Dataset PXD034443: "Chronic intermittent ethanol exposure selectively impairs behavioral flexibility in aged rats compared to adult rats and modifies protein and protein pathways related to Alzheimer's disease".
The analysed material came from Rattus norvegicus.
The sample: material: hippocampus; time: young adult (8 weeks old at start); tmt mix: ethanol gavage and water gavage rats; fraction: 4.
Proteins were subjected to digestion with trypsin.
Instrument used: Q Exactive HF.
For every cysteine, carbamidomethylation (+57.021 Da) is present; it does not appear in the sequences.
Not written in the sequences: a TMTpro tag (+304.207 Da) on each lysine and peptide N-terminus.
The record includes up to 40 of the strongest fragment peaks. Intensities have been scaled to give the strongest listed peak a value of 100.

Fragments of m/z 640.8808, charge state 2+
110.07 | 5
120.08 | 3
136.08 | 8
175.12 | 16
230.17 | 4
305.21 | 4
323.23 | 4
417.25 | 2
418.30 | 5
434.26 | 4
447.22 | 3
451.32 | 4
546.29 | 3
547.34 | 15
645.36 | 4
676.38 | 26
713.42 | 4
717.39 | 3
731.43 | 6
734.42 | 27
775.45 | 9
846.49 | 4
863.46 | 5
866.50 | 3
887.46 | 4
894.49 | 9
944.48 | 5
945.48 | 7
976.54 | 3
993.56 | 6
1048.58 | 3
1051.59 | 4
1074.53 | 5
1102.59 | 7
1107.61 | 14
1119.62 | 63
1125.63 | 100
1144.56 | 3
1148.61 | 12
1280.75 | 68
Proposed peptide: LEPSYVIR
Conf.: weak, 60%
Alternatives: LEPSYVLR [weak, 40%]
Leucine and isoleucine cannot be told apart here.
Matched peaks, assuming the first:
110.07 | 5 = ?
120.08 | 3 = ?
136.08 | 8 = imm. Y
175.12 | 16 = y1
230.17 | 4 = ?
305.21 | 4 = cleaved tag
323.23 | 4 = ?
417.25 | 2 = ?
418.30 | 5 = b1
434.26 | 4 = ?
447.22 | 3 = int PSYV
451.32 | 4 = ?
546.29 | 3 = ?
547.34 | 15 = b2
645.36 | 4 = ?
676.38 | 26 = ?
713.42 | 4 = b4-18
717.39 | 3 = y6-17
731.43 | 6 = b4
734.42 | 27 = y6
775.45 | 9 = ?
846.49 | 4 = ?
863.46 | 5 = y7
866.50 | 3 = a5
887.46 | 4 = ?
894.49 | 9 = b5
944.48 | 5 = ?
945.48 | 7 = ?
976.54 | 3 = ?
993.56 | 6 = b6
1048.58 | 3 = ?
1051.59 | 4 = ?
1074.53 | 5 = ?
1102.59 | 7 = ?
1107.61 | 14 = ?
1119.62 | 63 = ?
1125.63 | 100 = ?
1144.56 | 3 = ?
1148.61 | 12 = ?
1280.75 | 68 = precursor